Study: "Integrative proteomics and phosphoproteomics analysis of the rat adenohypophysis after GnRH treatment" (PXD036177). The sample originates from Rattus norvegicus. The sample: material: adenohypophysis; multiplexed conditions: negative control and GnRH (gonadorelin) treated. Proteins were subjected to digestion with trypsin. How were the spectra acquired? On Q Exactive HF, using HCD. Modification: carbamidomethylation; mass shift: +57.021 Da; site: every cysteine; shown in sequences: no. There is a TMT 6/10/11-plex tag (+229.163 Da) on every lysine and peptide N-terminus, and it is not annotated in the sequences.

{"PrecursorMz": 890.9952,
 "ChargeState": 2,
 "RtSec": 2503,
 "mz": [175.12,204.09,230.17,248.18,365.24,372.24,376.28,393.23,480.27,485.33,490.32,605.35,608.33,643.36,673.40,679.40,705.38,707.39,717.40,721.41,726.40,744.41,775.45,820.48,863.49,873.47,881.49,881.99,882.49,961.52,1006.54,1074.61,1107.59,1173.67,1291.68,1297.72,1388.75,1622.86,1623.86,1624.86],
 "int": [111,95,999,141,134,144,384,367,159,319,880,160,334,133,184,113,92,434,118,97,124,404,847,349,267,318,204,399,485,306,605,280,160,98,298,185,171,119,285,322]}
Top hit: YSQVLAN(+0.98)GLDNK
Match probability: 0.99
Chemical formula: C73[13C]8H131N17[15N]2O25
Calculated mass: 1779.9773 Da
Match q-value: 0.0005
Order not shown by the fragments: A6-N7, G8-L9
Labelled peaks:
230.17: whole tag
365.24: a1
376.28: y1
393.23: b1
480.27: b2
490.32: y2
605.35: y3
608.33: b3
679.40: a4
707.39: b4
775.45: y5
820.48: b5
881.99: p-H2O²⁺
882.49: p-NH3²⁺
961.52: y7
1006.54: b7
1074.61: y8
1173.67: y9
1291.68: b10
1388.75: y11